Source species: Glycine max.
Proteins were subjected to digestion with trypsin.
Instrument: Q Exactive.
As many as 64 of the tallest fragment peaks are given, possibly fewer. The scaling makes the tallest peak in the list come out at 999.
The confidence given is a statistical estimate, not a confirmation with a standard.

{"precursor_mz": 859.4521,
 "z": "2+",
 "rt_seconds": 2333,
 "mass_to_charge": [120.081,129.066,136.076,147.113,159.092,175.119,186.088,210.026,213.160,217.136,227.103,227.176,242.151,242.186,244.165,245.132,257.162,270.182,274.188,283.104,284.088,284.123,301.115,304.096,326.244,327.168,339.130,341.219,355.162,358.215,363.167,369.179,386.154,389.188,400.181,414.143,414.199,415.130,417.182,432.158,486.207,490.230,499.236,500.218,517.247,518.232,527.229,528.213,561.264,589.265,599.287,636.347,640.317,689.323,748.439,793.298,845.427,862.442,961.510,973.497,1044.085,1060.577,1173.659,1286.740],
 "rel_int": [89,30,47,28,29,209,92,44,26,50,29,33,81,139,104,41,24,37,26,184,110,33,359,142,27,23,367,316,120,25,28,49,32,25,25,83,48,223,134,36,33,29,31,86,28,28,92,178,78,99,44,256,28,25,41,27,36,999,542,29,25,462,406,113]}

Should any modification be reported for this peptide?
Negative.

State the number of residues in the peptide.
Length: 16 residues.

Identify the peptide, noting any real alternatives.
{"QGDMLLVVPEGAYAVR": 0.99}

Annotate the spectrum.
175.119 y1, 274.188 y2, 636.347 y6, 862.442 y8, 961.510 y9, 1060.577 y10, 1173.659 y11, 1286.740 y12, 186.088 b2, 301.115 b3, 432.158 b4, 257.162 y2-NH3, 283.104 b3-H2O, 284.088 b3-NH3, 414.143 b4-H2O, 415.130 b4-NH3, 527.229 b5-H2O, 528.213 b5-NH3, 640.317 b6-H2O, 129.066 int. GA, 213.160 int. LV, 217.136 int. ML-CO, 227.103 int. PE, 227.176 int. LL, 245.132 int. ML, 284.123 int. PEG, 304.096 int. GDM, 326.244 int. LLV, 355.162 int. PEGA, 358.215 int. MLL, 363.167 int. GAYA, 417.182 int. GDML, 589.265 int. PEGAYA, 136.076 immonium Y